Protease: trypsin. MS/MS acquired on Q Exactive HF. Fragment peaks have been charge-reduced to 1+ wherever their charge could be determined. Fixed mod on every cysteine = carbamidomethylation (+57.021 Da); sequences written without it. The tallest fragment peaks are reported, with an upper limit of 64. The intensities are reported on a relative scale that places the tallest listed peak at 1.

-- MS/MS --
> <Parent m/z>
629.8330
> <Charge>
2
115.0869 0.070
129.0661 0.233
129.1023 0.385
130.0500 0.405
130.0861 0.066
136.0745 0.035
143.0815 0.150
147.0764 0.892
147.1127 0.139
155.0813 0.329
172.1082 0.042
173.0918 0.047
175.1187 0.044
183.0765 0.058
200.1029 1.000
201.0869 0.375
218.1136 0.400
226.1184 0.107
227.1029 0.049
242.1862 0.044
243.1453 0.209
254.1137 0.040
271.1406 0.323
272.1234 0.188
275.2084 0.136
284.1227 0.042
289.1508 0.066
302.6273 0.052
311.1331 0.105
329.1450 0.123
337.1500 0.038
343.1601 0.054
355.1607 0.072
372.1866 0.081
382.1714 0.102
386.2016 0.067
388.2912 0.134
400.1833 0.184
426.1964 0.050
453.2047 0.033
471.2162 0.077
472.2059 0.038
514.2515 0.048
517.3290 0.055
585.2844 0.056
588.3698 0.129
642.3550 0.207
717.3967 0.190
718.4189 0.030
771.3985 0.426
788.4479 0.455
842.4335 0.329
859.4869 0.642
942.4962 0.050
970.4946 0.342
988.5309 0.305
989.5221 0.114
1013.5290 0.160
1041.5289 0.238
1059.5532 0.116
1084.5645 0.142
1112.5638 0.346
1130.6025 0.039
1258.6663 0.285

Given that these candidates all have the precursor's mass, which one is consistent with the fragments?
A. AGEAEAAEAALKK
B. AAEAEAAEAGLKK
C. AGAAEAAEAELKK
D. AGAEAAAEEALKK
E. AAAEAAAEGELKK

C fits best.

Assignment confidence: 0.99
Identified fragments: b2+ 129.07; y1-H2O+ 129.10; y1-NH3+ 130.09; y1+ 147.11; a3+ 172.11; b3+ 200.10; a4+ 243.15; internal AAE-H2O 254.11; b4+ 271.14; internal AAE 272.12; y2+ 275.21; internal GAAE 329.15; internal AAEA 343.16; a5+ 372.19; b5-H2O+ 382.17; y3+ 388.29; b5+ 400.18; b6-H2O+ 453.20; b6+ 471.22; y4+ 517.33; y5+ 588.37; y7+ 788.45; y8+ 859.49; y9+ 988.53; y10+ 1059.55; a12+ 1084.56; b12+ 1112.56; y11+ 1130.60; p+ 1258.67